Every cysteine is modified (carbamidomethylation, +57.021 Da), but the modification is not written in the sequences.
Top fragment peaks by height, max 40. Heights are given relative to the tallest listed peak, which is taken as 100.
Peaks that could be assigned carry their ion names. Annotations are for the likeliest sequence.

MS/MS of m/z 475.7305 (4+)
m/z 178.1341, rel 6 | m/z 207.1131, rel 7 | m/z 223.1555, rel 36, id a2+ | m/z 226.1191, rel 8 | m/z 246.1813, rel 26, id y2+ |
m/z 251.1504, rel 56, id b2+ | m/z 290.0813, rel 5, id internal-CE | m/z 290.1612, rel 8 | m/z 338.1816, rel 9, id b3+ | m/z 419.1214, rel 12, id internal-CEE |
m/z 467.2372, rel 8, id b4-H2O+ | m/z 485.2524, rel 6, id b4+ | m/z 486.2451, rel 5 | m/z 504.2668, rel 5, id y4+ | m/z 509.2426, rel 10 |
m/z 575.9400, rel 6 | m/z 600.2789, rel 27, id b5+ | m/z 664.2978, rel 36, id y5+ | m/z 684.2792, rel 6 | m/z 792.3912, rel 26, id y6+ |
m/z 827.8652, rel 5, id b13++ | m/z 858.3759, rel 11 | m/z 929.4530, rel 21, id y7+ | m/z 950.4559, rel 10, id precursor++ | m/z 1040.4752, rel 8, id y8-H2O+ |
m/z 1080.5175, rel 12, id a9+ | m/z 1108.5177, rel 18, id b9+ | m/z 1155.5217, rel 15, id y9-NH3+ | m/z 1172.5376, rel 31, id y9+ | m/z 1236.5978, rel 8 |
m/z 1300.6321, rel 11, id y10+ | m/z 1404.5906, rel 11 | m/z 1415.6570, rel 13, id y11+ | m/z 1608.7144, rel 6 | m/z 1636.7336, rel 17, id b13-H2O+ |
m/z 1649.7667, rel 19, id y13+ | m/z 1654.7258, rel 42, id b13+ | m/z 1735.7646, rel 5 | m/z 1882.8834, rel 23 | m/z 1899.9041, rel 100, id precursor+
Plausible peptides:
1. HLSFDKNEHKCEEVK (99%)
PTMs: only the fixed ones | Precursor mass error: -0.8 ppm | Intensity explained: 83% | Precursor neutral mass: 1898.893 Da | Residues whose order the peaks leave open: H1-L2, N7-E8, V14-K15

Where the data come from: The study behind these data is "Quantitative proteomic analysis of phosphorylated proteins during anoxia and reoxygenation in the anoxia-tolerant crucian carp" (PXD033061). Biological source: Carassius carassius. Sample conditions: material: brain; extract: phosphopeptides (TiO2 enrichment). Digestion protease: trypsin. The mass spectrometer was Q Exactive.